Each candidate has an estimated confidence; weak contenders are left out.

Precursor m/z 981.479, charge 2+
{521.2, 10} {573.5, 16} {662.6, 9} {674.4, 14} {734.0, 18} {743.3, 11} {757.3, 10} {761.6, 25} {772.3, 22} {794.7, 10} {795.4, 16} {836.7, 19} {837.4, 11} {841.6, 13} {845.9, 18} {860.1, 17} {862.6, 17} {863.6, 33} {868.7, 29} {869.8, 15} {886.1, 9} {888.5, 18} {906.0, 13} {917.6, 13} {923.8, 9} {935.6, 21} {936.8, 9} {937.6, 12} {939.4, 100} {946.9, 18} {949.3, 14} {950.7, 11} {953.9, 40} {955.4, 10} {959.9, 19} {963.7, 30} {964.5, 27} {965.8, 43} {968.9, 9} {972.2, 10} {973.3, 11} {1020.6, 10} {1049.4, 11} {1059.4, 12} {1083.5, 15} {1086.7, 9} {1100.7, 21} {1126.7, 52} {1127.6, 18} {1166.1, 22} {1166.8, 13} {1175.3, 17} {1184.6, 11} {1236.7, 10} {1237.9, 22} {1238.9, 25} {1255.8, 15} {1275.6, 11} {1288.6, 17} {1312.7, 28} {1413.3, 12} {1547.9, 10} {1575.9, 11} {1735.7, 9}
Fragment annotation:
- 573.5: y_5
- 674.4: y_6 +T
- 761.6: y_7 +S
- 862.6: y_8 +T
- 963.7: y_9 +T
- 1126.7: y_10 +Y
- 1255.8: y_11 +E
- 1312.7: y_12 +G
- 868.7: y_15++ +FEM(+15.99)
- 836.7: b_7
- 1100.7: b_9 +YT
- 1288.6: b_11 +TS
- 1575.9: b_14 +TGE
- 1127.6: y_10 isotope
Proposed sequence: ILFEM(+15.99)GEYTTSTGEVIR, probability 99%
Modifications: oxidation on M5; Molecular formula: C86H136N20O30S; Calculated monoisotopic mass: 1960.9452 Da; Matched intensity: 27%; Cleavages seen: 10 of 16; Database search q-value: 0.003; Precursor neutral mass: 1960.943 Da; Peptide ends: one end was not made by the enzyme

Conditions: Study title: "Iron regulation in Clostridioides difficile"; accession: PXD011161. Sample origin: Clostridioides difficile 050-P50-2011. The sample: material: cells (cytoplasmic proteome); genotype: wild type; treatment: high iron; dose: 15 µM iron; time: exponential growth phase; medium: Clostridium difficile minimal medium (CDMM). Protease used: trypsin. The spectra come from LTQ Orbitrap Elite, and fragmentation was by CID. Fragments were measured at unit resolution, so match them within 0.5 m/z.